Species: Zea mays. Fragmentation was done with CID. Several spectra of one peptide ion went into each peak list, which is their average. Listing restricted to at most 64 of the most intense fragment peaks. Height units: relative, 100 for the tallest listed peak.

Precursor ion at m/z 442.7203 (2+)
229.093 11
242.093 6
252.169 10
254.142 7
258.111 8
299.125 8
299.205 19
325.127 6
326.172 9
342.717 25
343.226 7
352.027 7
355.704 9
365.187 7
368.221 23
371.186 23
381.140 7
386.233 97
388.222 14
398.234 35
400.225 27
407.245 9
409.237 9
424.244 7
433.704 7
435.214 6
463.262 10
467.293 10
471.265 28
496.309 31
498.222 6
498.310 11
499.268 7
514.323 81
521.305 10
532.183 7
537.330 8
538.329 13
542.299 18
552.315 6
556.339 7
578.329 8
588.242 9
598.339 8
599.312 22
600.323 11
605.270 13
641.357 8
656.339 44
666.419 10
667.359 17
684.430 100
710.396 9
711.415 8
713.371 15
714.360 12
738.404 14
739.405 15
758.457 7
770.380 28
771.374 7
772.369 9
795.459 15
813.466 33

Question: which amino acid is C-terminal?
The residue is arginine (R).

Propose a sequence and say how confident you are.
GGGGGGAAQPR (almost certain)

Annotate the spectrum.
229.093 = b4, 325.127 = b6-H2O, 400.225 = y3, 433.704 = prec-H2O²⁺, 471.265 = y4, 542.299 = y5, 599.312 = y6, 600.323 = y6 iso1, 656.339 = y7, 713.371 = y8, 770.380 = y9, 771.374 = y9 iso1

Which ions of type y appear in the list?
y3, y4, y5, y6, y7, y8 and y9.

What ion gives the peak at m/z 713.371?
m/z: 713.371 | Ion: y8 | Description: the last 8 residues (GGGAAQPR), charge 1+

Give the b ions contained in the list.
b4.